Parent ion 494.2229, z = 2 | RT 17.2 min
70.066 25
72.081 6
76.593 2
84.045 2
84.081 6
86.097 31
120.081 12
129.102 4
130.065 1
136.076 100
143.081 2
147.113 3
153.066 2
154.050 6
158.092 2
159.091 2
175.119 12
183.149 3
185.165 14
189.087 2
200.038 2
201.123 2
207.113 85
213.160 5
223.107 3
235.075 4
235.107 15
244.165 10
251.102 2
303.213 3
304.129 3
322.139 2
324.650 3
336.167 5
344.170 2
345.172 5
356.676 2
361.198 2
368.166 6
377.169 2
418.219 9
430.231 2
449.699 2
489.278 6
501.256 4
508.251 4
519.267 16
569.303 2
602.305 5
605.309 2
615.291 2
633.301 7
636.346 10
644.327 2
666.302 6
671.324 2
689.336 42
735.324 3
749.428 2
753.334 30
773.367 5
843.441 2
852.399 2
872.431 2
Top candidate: SYAM(+15.99)TGWR
How sure: 0.99
Next best: none in contention
Mods: oxidation on M4; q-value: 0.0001; Neutral mass: 986.431 Da; Order not shown by the fragments: S1-Y2
Fragment assignments: 136.076 imm(Y) | 519.267 y4 | 175.119 y1 | 418.219 y3 | 666.302 y5 | 602.305 y5-CH4SO | 501.256 y4-H2O | 304.129 b3-H2O | 324.650 y5-H2O^2+ | 223.107 a2 | 322.139 b3 | 159.091 imm(W) | 251.102 b2 | 344.170 y2-NH3 | 158.092 y1-NH3 | 361.198 y2

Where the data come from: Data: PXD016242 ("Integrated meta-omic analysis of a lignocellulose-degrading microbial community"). Conditions of this sample: organism: SEM1b microbial consortium (Ruminiclostridium thermocellum, Coprothermobacter proteolyticus, Methanothermobacter thermautotrophicus and others); material: cells from culture; medium: spruce cellulose medium; time: 23 h. The digestion used trypsin. Acquired on Q Exactive with HCD.